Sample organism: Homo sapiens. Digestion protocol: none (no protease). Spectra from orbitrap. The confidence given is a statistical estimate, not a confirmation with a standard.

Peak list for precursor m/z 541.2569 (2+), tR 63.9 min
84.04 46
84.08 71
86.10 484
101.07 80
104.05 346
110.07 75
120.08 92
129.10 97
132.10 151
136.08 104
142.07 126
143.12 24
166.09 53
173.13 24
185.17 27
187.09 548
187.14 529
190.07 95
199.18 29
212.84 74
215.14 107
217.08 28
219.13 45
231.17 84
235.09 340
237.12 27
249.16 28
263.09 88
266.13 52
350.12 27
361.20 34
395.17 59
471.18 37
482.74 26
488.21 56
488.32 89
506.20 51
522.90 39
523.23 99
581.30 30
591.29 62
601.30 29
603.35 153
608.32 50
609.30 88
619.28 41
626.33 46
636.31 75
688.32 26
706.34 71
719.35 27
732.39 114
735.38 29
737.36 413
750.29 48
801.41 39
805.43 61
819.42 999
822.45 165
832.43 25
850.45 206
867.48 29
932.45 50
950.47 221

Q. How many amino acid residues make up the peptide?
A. 9 residues long.

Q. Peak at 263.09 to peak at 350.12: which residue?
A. With a residue mass of 87.03, serine (S) matches the gap of 87.03.

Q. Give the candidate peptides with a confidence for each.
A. MMSEDRISL 99%

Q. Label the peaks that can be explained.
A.
mz,ion
132.10,y1 +L
219.13,y2 +S
488.32,y4 +RI
603.35,y5 +D
732.39,y6 +E
819.42,y7 +S
950.47,y8 +M
263.09,b2 +MM
350.12,b3 +S
750.29,b6 +EDR
801.41,y7-18
932.45,y8-18
235.09,a2
217.08,SE internal
488.21,SEDR internal
84.04,Imm-E-18
86.10,Imm-L/I
104.05,Imm-M

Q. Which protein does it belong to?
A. Glutamine--fructose-6-phosphate aminotransferase [isomerizing] 2 (GFPT2, O94808), residues 492 to 500.

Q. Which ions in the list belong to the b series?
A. b2, b3 and b6.

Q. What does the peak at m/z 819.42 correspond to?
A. The ion y7 gives the peak at m/z 819.42; it corresponds to the last 7 residues (SEDRISL), charge 1+.

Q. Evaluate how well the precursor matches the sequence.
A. Error +4.5 ppm vs. calculated m/z 541.2545.